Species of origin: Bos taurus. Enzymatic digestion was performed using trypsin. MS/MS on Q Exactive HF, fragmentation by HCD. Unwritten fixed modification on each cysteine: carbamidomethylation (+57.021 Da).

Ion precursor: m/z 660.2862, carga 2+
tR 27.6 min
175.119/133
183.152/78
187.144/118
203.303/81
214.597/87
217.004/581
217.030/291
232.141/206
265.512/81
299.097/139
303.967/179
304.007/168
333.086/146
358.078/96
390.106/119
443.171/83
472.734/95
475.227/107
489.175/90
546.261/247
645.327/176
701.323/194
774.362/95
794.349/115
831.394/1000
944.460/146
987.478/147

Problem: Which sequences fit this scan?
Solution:
1. DGCGVGEVAAGN(deam)GR - 98%

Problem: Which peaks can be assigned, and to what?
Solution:
y1 175.119
y2 232.141
b3 333.086
b4 390.106
y5 475.227
b5 489.175
y6 546.261
y7 645.327
y9 831.394
y11 987.478